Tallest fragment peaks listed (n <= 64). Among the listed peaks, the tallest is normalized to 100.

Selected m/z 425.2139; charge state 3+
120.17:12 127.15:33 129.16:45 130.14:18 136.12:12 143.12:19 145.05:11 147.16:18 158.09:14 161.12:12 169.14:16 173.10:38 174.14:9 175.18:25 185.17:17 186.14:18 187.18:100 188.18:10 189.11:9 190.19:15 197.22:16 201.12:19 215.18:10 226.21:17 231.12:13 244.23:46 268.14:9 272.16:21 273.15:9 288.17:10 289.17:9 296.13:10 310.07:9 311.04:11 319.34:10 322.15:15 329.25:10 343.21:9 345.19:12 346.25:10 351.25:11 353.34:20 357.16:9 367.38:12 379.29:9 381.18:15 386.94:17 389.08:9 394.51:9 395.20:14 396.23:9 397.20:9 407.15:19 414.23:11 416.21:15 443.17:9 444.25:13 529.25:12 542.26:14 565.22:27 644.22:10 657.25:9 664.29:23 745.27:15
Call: TLGDDN[Deamidated]N[Deamidated]GKIPK (prob. 99%)
Chemical formula: C53H88N14O22 | Share of listed intensity explained: 29% | Bonds covered: 9 of 11 | Observed mass: 1272.620 Da
Assigned peaks:
120.17 12 ?
127.15 33 ?
129.16 45 y1-H2O
130.14 18 ?
136.12 12 ?
143.12 19 ?
145.05 11 ?
147.16 18 y1
158.09 14 ?
161.12 12 ?
169.14 16 ?
173.10 38 ?
174.14 9 ?
175.18 25 ?
185.17 17 ?
186.14 18 ?
187.18 100 a2
188.18 10 ?
189.11 9 ?
190.19 15 ?
197.22 16 ?
201.12 19 ?
215.18 10 b2
226.21 17 ?
231.12 13 ?
244.23 46 y2
268.14 9 ?
272.16 21 b3
273.15 9 ?
288.17 10 ?
289.17 9 ?
296.13 10 ?
310.07 9 ?
311.04 11 ?
319.34 10 ?
322.15 15 ?
329.25 10 y6^2
343.21 9 ?
345.19 12 ?
346.25 10 ?
351.25 11 ?
353.34 20 ?
357.16 9 y3
367.38 12 ?
379.29 9 ?
381.18 15 ?
386.94 17 ?
389.08 9 ?
394.51 9 ?
395.20 14 b8^2
396.23 9 ?
397.20 9 ?
407.15 19 ?
414.23 11 ?
416.21 15 ?
443.17 9 ?
444.25 13 y8^2
529.25 12 ?
542.26 14 y5
565.22 27 ?
644.22 10 ?
657.25 9 ?
664.29 23 ?
745.27 15 ?

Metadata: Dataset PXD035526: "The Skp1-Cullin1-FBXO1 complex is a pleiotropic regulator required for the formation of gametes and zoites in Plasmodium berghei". Origin (species): Plasmodium berghei anka. Sample details: strain: ANKA; extract: anti-HA co-immunoprecipitation. Expect fragment mass errors of up to 0.5 m/z.